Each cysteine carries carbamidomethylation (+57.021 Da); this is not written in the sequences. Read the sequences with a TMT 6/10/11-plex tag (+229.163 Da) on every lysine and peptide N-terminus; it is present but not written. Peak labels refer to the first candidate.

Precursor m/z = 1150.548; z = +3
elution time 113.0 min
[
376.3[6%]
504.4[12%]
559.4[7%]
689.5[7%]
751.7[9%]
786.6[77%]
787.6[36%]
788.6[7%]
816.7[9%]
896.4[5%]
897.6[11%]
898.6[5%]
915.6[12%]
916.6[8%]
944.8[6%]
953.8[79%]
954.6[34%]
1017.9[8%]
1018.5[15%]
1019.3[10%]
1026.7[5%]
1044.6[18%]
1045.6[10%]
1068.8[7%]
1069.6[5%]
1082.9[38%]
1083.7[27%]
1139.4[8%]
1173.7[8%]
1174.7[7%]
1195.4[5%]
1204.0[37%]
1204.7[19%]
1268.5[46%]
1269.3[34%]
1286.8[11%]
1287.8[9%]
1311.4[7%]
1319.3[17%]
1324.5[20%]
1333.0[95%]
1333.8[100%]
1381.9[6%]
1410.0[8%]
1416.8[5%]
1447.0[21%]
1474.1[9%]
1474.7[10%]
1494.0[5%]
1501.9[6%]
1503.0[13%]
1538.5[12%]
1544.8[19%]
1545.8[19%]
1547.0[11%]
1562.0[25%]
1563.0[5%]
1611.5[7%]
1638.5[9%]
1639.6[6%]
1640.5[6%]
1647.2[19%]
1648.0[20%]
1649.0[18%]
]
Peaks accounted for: y(1) +K (376.3), y(3) +GA (504.4), y(5) +GQ (689.5), y(6) +P (786.6), y(7) +E (915.6), y(8) +E (1044.6), y(9) +E (1173.7), y(10) +L (1286.8), y(12) +EE (1544.8), b(3) +VTE (559.4), b(11) (1501.9), b(11)^2 (751.7), b(13)^2 +EC (896.4), b(14)^2 +D (953.8), b(15)^2 +E (1017.9), b(16)^2 +E (1082.9), b(17)^2 +L (1139.4), b(18)^2 +E (1204.0), b(19)^2 +E (1268.5), b(20)^2 +E (1333.0), b(22)^2 +PG (1410.0), b(23)^2 +Q (1474.1), y(7)-H2O (897.6), y(8)-H2O (1026.7), y(6)+i (787.6), y(7)-H2O+i (898.6), y(7)+i (916.6), y(8)+i (1045.6), y(9)+i (1174.7), y(10)+i (1287.8), y(12)+i (1545.8)
Peptide matches:
- VTEGTIREEQEECDEELEEEPGQGAK [high]
Modifications: only the fixed ones | Molecular formula: C136[13C]8H231N35[15N]2O58S | Intensity explained: 55% | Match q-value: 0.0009 | Protein's organism: Mus musculus | Residues whose order the peaks leave open: V1-E3, G4-E11, E12-C13, G24-A25

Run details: Material from Mus musculus was analysed. The digesting enzyme was trypsin. Acquisition: CID on Orbitrap Fusion Lumos. Expect fragment mass errors of up to 0.5 m/z.